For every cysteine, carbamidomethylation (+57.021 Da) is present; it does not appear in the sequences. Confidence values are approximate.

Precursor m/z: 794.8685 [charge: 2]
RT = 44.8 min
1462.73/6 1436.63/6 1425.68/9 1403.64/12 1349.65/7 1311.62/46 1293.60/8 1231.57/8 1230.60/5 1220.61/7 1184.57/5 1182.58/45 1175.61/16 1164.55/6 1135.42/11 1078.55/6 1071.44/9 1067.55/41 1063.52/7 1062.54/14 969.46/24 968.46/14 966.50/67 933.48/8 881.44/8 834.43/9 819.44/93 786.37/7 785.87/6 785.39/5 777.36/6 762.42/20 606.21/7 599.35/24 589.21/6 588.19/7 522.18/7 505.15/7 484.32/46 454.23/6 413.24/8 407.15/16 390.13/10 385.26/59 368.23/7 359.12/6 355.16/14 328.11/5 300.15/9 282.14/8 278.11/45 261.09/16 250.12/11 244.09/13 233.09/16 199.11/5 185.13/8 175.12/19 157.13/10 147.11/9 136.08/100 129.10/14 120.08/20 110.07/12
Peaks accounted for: 120.08 (F immonium), 136.08 (Y immonium), 175.12 (y1+), 244.09 (internal NE), 250.12 (a2+), 261.09 (b2-NH3+), 278.11 (b2+), 359.12 (internal NED), 368.23 (y3-NH3+), 385.26 (y3+), 390.13 (b3-NH3+), 407.15 (b3+), 484.32 (y4+), 505.15 (b4-NH3+), 522.18 (b4+), 599.35 (y5+), 606.21 (b5-NH3+), 762.42 (y6+), 819.44 (y7+), 966.50 (y8+), 1067.55 (y9+), 1182.58 (y10+), 1311.62 (y11+)
Best candidate: YNEDTFGYDVPIR 0.99
Modifications: none
Theoretical neutral mass: 1587.7205 Da
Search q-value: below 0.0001
Measured neutral mass: 1587.722 Da

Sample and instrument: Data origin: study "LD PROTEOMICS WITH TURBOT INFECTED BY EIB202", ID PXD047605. Sample species: Scophthalmus maximus. Recorded for this sample: material: liver lipid droplets; time: 48 hours post-injection; treatment: PBS injection (control). Digestion enzyme: trypsin. MS2 spectra: HCD, acquired on Q Exactive HF.